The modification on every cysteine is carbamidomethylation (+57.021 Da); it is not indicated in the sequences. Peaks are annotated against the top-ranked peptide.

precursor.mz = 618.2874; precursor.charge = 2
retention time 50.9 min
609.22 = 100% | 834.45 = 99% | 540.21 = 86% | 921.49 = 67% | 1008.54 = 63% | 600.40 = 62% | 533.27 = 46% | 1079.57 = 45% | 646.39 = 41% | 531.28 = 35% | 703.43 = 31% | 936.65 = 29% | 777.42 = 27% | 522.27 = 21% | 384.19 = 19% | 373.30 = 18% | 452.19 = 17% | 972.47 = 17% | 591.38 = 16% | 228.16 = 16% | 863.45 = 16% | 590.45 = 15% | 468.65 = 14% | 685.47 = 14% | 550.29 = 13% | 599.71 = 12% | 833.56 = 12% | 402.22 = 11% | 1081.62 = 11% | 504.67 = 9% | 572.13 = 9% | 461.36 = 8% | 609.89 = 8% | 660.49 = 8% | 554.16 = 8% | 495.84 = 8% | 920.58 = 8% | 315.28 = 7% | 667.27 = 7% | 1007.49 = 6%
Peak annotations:
  373.30 y3
  533.27 y4
  646.39 y5
  777.42 y6
  834.45 y7
  921.49 y8
  461.36 y8²⁺
  1008.54 y9
  1079.57 y10
  540.21 y10²⁺
  228.16 b3
  315.28 b4
  402.22 b5
  703.43 b8
  863.45 b9
  1081.62 b11
  495.84 y9-H2O²⁺
  384.19 b5-H2O
  685.47 b8-H2O
  609.22 prec-H2O²⁺
Match: GVASSGMICSMK[Label:13C(6)15N(2)] (very high)
Mods: a heavy SILAC label on K12
Chemical formula: C42[13C]6H86N12[15N]2O17S3
Calculated monoisotopic mass: 1234.5599 Da
Error: +0.2 ppm
Bond coverage: 9 of 11
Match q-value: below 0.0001
Protein: Uncharacterized protein (NWMN_1635, A0A0H3KDC8)
Protein positions: 159-170

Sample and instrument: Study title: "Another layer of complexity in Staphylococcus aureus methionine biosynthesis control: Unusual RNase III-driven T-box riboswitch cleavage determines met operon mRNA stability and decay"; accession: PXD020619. The sample originates from Staphylococcus aureus subsp. aureus str. Newman. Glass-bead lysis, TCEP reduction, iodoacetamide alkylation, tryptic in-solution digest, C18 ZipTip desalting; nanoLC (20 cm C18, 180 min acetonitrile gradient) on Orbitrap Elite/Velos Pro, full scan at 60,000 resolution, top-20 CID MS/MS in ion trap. Enzymatic digestion was performed using trypsin. The experiment used CID for fragmentation. Fragment masses are of low resolution, good to about 0.5 m/z.